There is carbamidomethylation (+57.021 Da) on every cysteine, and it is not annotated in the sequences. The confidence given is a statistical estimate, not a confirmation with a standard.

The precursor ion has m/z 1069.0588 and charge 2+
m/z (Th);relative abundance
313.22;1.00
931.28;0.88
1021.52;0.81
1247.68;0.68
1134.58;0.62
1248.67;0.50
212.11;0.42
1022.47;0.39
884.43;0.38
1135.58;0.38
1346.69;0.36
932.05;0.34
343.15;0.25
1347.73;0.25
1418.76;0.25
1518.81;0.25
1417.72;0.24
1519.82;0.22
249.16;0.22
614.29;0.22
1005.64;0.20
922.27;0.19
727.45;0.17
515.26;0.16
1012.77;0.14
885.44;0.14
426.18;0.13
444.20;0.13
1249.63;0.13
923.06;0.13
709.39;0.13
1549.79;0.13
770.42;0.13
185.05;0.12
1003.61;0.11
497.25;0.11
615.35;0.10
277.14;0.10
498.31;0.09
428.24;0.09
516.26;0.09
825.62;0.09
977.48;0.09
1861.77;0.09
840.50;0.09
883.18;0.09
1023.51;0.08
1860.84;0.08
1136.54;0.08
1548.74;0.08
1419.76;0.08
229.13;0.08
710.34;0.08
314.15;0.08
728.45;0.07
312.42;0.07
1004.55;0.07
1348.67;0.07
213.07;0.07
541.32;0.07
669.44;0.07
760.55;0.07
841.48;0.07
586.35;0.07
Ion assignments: y1 +R(+10) 185.05, y2 +Q 313.22, y3 +D 428.24, y4 +L 541.32, y5 +Q 669.44, y6 +T 770.42, y7 +N 884.43, y8 +H 1021.52, y9 +L 1134.58, y10 +L 1247.68, y11 +V 1346.69, y12 +A 1417.72, y12++ 709.39, y13 +T 1518.81, y14++ +M 825.62, y16 +PN 1860.84, y16++ 931.28, y17++ +Y 1012.77, b2 +LY 277.14, b9 1003.61, a2 249.16, y7 M+1 885.44, y8 M+1 1022.47, y9 M+1 1135.58, y10 M+1 1248.67, y11 M+1 1347.73, y12 M+1 1418.76, y13 M+1 1519.82, y16 M+1 1861.77
Peptide: LYPNMTAVLLHNTQLDQR(+10) (confidence 99%)
Mass error: +0.2 ppm | Explained intensity: 67% | Protein match: Polyribonucleotide nucleotidyltransferase 1, mitochondrial (PNPT1, Q8TCS8) | Residues: 698-715 | Species: Homo sapiens | Neutral mass: 2136.103 Da

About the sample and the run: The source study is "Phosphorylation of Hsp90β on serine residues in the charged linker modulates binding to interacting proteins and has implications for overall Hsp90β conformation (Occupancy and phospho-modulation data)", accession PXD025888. Sample origin: Homo sapiens. Instrument used: Orbitrap Fusion. Fragment masses are of low resolution, good to about 0.5 m/z.